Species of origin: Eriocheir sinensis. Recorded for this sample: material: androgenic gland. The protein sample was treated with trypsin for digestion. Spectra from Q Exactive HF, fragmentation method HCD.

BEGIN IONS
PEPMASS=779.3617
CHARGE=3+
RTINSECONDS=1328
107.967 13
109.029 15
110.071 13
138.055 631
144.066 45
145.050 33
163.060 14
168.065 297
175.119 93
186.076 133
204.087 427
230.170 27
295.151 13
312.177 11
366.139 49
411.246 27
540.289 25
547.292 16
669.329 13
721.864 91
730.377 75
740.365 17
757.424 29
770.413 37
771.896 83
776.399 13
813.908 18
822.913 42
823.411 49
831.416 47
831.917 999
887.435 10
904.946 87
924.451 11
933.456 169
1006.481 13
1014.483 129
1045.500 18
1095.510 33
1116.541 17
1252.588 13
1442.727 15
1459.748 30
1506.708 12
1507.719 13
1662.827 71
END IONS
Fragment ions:
175.12: y1
312.18: y2
411.25: y3
540.29: y4
669.33: y5
740.37: y6
887.44: y7
1045.50: y9
1116.54: y10
295.15: y2-NH3
138.06: HexNAc fragment
144.07: HexNAc fragment
168.07: HexNAc-2H2O
186.08: HexNAc-H2O
204.09: HexNAc
366.14: HexHexNAc
730.38: Y0(2+)
831.92: Y1(2+)
904.95: Y1+Fuc(2+)
933.46: Y2(2+)
1006.48: Y2+Fuc(2+)
1014.48: Y3(2+)
1095.51: Y4(2+)
1459.75: Y0
1662.83: Y1
110.07: immonium H
230.17: whole tag
Interpretation: [TMT6plex]-N[Glycan:HexNAc2Hex2Fuc1]ASAFAEEVHR (90%)
From protein: Integrin beta (A0A0G3BIA0)
Position in protein: 239-249
Neutral mass: 2335.063 Da
Order not fixed by the main ion series: S3-A4